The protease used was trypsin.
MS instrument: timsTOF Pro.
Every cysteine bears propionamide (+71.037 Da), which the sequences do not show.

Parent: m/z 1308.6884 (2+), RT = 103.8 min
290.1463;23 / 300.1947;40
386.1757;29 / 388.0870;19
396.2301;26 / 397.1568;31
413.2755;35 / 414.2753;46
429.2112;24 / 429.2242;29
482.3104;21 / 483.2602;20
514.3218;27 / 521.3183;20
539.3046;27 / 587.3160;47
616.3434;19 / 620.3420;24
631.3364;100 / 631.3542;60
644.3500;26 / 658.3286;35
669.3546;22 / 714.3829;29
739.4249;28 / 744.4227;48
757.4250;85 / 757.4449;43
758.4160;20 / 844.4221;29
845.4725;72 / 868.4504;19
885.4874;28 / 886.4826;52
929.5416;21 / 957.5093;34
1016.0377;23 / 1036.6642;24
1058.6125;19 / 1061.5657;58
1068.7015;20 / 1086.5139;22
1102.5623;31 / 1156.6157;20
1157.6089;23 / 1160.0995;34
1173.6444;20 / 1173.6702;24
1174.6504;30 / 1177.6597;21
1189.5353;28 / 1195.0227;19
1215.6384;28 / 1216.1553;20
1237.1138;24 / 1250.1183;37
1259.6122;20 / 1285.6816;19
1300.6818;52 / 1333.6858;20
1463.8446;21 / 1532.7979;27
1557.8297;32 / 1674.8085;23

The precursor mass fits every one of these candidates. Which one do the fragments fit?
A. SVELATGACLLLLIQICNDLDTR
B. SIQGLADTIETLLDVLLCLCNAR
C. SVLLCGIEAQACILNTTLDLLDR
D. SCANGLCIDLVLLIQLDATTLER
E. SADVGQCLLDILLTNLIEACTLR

C, peptide SVLLCGIEAQACILNTTLDLLDR.

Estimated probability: 99%
Peak identities: 290.1463 = y2 | 631.3364 = y5 | 744.4227 = y6 | 845.4725 = y7 | 1173.6444 = y10 | 1102.5623 = y19++ | 1215.6384 = y21++ | 300.1947 = b3 | 413.2755 = b4 | 587.3160 = b5 | 644.3500 = b6 | 757.4250 = b7 | 886.4826 = b8 | 957.5093 = b9 | 1156.6157 = b11 | 739.4249 = b7-H2O | 868.4504 = b8-H2O | 1157.6089 = b11 isotope